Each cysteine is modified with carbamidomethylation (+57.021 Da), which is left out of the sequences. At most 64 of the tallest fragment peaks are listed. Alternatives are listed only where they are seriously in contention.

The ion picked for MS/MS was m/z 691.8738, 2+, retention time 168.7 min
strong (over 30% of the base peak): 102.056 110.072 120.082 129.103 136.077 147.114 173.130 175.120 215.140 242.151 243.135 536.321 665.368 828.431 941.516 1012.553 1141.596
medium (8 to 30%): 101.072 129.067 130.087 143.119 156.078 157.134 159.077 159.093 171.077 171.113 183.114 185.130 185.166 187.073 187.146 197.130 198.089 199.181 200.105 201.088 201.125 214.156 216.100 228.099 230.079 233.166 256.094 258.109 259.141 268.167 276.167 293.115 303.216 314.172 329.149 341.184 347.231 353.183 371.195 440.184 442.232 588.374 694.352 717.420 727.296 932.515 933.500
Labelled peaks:
- 175.120: y1
- 276.167: y2
- 536.321: y4
- 665.368: y5
- 828.431: y6
- 941.516: y7
- 1012.553: y8
- 1141.596: y9
- 129.067: b2
- 242.151: b3
- 371.195: b4
- 442.232: b5
- 259.141: y2-NH3
- 353.183: b4-H2O
- 101.072: a2
- 214.156: a3
- 157.134: internal AI-CO
- 185.130: internal AI
- 187.146: internal IT-CO
- 197.130: internal IT-H2O
- 201.088: internal EA
- 215.140: internal IT
- 243.135: internal IE
- 293.115: internal YE
- 314.172: internal AIE
- 440.184: internal YEF
- 102.056: imm(E)
- 120.082: imm(F)
- 136.077: imm(Y)
Peptide call: GAIEALYEFITR [0.99]
Precursor error: +6.4 ppm
Bonds covered: 9 of 11
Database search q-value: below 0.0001
Species: Candida albicans

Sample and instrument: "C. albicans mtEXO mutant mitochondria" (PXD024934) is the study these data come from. The sample was obtained from Candida albicans. The sample: material: isolated mitochondria; extract: FASP trypsin digest. The proteins had been digested by trypsin. For these measurements the instrument was LTQ Orbitrap Elite and fragmentation was done by HCD.